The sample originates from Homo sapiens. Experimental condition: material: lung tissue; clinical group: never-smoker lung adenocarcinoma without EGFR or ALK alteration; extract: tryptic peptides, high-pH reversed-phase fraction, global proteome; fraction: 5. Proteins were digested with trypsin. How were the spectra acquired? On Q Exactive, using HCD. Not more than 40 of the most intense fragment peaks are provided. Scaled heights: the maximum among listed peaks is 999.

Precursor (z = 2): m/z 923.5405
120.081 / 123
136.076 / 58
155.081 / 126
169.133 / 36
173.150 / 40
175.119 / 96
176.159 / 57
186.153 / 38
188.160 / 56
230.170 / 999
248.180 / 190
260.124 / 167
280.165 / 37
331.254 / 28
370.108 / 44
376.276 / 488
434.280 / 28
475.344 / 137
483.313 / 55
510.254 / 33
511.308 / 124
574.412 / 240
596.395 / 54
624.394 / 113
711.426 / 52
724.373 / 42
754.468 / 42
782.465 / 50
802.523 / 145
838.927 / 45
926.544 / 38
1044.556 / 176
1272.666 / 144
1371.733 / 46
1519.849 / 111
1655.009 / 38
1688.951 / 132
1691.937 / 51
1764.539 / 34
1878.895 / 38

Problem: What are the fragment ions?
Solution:
- y1, 376.276
- y2, 475.344
- y3, 574.412
- y5, 802.523
- y12, 1519.849
- b3, 511.308
- b4, 624.394
- b5, 711.426
- b6, 782.465
- b8, 1044.556
- b10, 1272.666
- b11, 1371.733
- a3, 483.313
- a4, 596.395
- a6, 754.468
- immonium F, 120.081
- intact tag, 230.170

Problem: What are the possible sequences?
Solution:
1. (+229.16)-PPSISAFDLDVVK(+229.16) | 99%